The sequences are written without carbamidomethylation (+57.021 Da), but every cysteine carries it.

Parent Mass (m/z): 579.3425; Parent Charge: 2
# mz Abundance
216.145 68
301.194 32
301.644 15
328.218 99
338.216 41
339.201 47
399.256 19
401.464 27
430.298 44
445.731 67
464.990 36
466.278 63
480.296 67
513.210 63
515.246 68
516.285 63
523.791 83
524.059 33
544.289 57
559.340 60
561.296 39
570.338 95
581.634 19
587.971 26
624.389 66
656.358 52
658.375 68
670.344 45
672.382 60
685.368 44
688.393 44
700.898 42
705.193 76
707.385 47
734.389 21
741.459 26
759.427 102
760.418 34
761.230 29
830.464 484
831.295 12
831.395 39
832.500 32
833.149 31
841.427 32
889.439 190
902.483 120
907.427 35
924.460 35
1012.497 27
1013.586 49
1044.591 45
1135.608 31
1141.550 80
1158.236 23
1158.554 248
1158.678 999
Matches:
#1 LK(+86.04)AAEEIGIK (90%)
Calculated mass: 1156.6703 Da; Precursor error: +0.1 ppm; Share of listed intensity explained: 22%; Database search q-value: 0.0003; Protein match: C-1-tetrahydrofolate synthase, cytoplasmic (Mthfd1, Q922D8); Species: Mus musculus; Neutral mass: 1156.670 Da
Peak assignments: {"b2": 328.218, "b3": 399.256, "y4": 430.298, "y5": 559.340, "p-H2O(2+)": 570.338, "y6": 688.393, "y7": 759.427, "y8": 830.464, "y9": 1044.591}

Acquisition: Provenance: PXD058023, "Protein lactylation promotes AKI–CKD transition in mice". The sample material stems from Mus musculus. Sample details: material: kidney. Peptides were produced with trypsin as the protease. Instrument used: timsTOF Pro. Multiply charged fragments may be listed at their singly charged m/z, since the data were charge-deconvoluted.